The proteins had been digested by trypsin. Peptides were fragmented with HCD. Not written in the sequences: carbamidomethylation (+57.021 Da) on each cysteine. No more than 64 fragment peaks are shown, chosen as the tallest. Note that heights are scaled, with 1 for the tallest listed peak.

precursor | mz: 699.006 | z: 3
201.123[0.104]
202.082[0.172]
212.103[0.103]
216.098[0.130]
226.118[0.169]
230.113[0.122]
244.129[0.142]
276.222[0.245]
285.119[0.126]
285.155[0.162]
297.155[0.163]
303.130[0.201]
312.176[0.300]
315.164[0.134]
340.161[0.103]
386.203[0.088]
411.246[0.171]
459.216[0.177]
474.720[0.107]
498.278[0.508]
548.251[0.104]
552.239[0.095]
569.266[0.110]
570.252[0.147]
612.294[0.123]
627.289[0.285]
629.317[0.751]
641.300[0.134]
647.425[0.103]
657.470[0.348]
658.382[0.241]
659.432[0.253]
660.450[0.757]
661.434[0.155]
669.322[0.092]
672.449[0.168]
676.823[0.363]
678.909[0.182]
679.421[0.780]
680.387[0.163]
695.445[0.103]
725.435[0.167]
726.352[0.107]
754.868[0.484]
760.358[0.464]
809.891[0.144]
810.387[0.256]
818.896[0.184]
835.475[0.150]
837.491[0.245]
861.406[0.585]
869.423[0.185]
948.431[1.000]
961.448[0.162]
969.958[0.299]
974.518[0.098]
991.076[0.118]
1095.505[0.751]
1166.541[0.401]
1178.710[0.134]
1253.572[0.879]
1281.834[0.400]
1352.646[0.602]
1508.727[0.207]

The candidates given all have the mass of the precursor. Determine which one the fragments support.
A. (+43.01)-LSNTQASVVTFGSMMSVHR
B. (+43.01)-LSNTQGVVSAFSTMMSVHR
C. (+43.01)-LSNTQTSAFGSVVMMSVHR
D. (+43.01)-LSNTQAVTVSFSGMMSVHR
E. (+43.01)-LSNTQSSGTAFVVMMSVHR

Option B: (+43.01)-LSNTQGVVSAFSTMMSVHR. Matched b and y ion counts: 13 for A, 24 for B, 13 for C, 13 for D and 13 for E.

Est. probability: 0.99
Peaks accounted for:
  202.082 int SN
  212.103 int TQ-H2O
  216.098 int NT
  226.118 b2-H2O
  230.113 int TQ
  244.129 b2
  285.119 int SNT-H2O
  285.155 int QGV
  303.130 int SNT
  312.176 y2
  315.164 y5(2+)
  340.161 b3-H2O
  386.203 int TQGV
  411.246 y3
  459.216 b4
  474.720 y8(2+)
  498.278 y4
  548.251 y9(2+)
  569.266 b5-H2O
  570.252 b5-NH3
  612.294 y5-NH3
  627.289 y11(2+)
  629.317 y5
  676.823 y12(2+)
  726.352 y13(2+)
  754.868 y14(2+)
  760.358 y6
  809.891 y15-H2O(2+)
  810.387 y15-NH3(2+)
  818.896 y15(2+)
  861.406 y7
  869.423 y16(2+)
  948.431 y8
  961.448 y18-NH3(2+)
  969.958 y18(2+)
  1095.505 y9
  1166.541 y10
  1253.572 y11
  1352.646 y12
  1508.727 y14